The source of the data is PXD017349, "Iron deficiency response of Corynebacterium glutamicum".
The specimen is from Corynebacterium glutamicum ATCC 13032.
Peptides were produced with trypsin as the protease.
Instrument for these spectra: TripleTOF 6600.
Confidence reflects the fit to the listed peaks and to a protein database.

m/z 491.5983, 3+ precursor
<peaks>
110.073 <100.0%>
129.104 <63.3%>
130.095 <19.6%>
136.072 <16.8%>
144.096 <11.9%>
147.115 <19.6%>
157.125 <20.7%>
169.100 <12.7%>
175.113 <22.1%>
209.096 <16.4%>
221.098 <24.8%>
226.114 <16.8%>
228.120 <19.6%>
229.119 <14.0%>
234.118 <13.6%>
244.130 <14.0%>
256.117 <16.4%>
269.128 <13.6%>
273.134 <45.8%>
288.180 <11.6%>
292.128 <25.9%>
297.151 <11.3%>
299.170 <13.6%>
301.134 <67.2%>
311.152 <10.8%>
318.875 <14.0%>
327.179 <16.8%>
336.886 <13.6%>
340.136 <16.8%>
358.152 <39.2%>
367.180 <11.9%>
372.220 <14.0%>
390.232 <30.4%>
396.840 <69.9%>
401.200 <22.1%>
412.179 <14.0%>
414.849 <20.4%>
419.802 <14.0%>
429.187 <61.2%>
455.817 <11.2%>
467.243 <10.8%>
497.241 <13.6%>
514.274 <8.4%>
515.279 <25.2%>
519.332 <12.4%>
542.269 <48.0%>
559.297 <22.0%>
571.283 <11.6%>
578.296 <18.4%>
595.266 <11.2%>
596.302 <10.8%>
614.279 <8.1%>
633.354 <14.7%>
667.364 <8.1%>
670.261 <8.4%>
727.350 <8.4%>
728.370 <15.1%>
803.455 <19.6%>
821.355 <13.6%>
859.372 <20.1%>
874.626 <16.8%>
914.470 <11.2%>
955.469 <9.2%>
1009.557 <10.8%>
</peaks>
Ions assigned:
- y1 +K, 147.115
- y4 +AAT, 390.232
- y6 +DK, 633.354
- y8 +GL, 803.455
- b2 +HY, 301.134
- b3 +G, 358.152
- b4 +A, 429.187
- b5 +L, 542.269
- b7 +QG, 727.350
- b9 +LD, 955.469
- y1-H2O, 129.104
- y4-H2O, 372.220
- b3-H2O, 340.136
- a2, 273.134
- a5, 514.274
- int. AAT, 244.130
- int. YGA, 292.128
- int. LQG, 299.170
- H immonium, 110.073
Candidate: HYGALQGLDKAATK (prob. 99%)
Elemental formula: C65H105N19O20 | Intensity explained: 46% | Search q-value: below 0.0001 | From protein: 2,3-bisphosphoglycerate-dependent phosphoglycerate mutase (gpmA, Q8NTA5) | Protein positions: 91-104